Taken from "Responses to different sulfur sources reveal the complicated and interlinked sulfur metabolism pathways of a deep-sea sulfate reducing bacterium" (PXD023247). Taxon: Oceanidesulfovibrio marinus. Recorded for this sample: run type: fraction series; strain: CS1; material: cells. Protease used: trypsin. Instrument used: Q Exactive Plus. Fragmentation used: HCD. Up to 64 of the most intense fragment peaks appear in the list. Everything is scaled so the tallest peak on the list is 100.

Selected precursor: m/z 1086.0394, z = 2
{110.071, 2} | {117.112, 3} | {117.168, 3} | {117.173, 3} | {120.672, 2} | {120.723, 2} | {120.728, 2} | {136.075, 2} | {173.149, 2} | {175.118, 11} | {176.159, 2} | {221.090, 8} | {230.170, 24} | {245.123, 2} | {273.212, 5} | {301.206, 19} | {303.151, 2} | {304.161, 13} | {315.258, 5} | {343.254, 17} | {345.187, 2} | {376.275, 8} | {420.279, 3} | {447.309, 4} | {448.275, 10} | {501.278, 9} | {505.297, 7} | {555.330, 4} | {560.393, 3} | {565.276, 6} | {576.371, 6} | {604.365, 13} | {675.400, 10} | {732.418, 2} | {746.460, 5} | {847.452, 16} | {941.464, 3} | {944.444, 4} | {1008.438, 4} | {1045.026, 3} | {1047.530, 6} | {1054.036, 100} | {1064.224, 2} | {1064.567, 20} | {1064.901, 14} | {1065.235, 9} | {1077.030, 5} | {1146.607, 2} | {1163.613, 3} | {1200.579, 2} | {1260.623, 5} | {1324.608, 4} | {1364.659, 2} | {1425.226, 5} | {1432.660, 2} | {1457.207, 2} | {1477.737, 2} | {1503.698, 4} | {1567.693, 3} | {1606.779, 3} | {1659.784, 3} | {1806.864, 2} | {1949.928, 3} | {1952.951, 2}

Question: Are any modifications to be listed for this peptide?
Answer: Yes, the peptide has a TMT 6/10/11-plex tag on the N-terminus, dioxidation on W11 and oxidation on M16.

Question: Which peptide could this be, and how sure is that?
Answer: [TMT6plex]-AFGVAGDAEVW[Dioxidation]LEGVM[Oxidation]SR
Match confidence: 0.90

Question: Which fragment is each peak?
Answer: 175.118 (y1), 565.276 (y5), 1324.608 (y11), 1567.693 (y14), 301.206 (b1), 448.275 (b2), 505.297 (b3), 604.365 (b4), 675.400 (b5), 732.418 (b6), 847.452 (b7), 1047.530 (b9), 1146.607 (b10), 1364.659 (b11), 1477.737 (b12), 1606.779 (b13), 245.123 (y2-NH3), 345.187 (y3-CH4SO), 501.278 (y5-CH4SO), 1008.438 (y8-NH3), 1260.623 (y11-CH4SO), 1432.660 (y13-CH4SO), 1503.698 (y14-CH4SO), 1659.784 (y16-CH4SO), 1806.864 (y17-CH4SO), 273.212 (a1), 420.279 (a2), 576.371 (a4), 1054.036 (parent-CH4SO(2+)), 1077.030 (parent-H2O(2+)), 230.170 (intact tag)

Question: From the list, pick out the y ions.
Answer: y1, y5, y11 and y14.

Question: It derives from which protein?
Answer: inorganic diphosphatase (DQK91_20870, A0A6M4XCM7), residues 274 to 291.

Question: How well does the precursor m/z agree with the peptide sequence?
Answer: Since the calculated m/z is 1086.0357, the error works out to +3.4 ppm.